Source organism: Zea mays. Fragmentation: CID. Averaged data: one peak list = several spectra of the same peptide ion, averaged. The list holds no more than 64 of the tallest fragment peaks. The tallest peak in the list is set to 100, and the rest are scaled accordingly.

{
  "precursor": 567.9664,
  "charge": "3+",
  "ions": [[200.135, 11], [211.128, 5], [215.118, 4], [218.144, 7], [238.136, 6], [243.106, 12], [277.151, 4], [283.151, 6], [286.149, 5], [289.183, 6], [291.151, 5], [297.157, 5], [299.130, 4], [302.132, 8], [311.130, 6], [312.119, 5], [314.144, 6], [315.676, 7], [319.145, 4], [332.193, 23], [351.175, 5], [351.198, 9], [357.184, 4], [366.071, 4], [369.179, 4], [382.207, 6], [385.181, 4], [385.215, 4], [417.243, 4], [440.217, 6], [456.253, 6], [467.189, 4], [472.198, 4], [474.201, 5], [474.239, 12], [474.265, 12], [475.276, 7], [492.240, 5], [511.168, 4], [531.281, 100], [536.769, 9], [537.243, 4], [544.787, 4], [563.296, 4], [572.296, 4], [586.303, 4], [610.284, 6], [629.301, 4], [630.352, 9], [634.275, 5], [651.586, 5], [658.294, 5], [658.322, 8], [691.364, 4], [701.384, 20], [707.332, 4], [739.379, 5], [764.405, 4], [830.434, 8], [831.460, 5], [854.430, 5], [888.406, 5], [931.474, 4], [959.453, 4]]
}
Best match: ALFYYLTEAVGGGAAAK
Certainty: near certain
Modified residues: none; Molecular formula: C80H120N18O23; Intensity explained: 57%; Bonds covered: 11 of 16
Peaks accounted for: y2-H2O+ (200.135), y2+ (218.144), int. GGGA (243.106), int. YL (277.151), y3+ (289.183), int. TEA (302.132), y8++ (315.676), b3+ (332.193), y9++ (351.198), y5+ (417.243), int. YYL (440.217), int. FYY (474.201), y6+ (474.265), y6+ isotope (475.276), y7+ (531.281), y8+ (630.352), b5+ (658.322), y9+ (701.384), y10+ (830.434), b7-H2O+ (854.430), y11+ (931.474)